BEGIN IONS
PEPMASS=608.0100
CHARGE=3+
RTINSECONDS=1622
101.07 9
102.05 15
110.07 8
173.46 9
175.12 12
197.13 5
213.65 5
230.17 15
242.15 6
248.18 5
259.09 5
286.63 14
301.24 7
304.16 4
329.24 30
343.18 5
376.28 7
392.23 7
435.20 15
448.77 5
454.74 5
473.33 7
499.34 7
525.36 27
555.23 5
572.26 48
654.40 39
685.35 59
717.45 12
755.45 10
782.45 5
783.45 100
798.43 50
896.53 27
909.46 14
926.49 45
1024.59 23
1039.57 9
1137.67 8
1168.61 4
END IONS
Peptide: (+229.16)-VPVEEIQIIHMER [0.99]
Mods: a TMT 6/10/11-plex tag on the N-terminus
Precursor error: +3.3 ppm
Cleavages seen: 11 of 12
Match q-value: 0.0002
From protein: Protein DDI1 homolog 1 (DDI1, Q8WTU0)
Protein positions: 40-52
Taxon: Homo sapiens
Precursor neutral mass: 1821.008 Da
Labelled peaks: 783.45 b(5), 685.35 y(5), 798.43 y(6), 572.26 y(4), 926.49 y(7), 654.40 b(4), 329.24 b(1), 896.53 b(6), 525.36 b(3), 1024.59 b(7), 102.05 imm(E), 435.20 y(3), 230.17 intact tag, 909.46 y(7)-NH3, 286.63 y(4)++, 175.12 y(1), 755.45 a(5), 1039.57 y(8), 101.07 imm(Q), 110.07 imm(H), 1137.67 b(8), 301.24 a(1), 242.15 int(IQ), 259.09 int(EE), 343.18 y(5)++, 555.23 y(4)-NH3, 454.74 y(7)-H2O++, 197.13 int(PV), 304.16 y(2), 1168.61 y(9)

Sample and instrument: The material is from Homo sapiens. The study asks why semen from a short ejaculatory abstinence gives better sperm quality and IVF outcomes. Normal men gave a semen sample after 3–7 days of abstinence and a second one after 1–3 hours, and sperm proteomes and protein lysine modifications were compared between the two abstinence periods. Conditions of this sample: material: sperm from semen; clinical group: normal. Digest: trypsin. Instrument used: Orbitrap Fusion. Fragmentation used: HCD.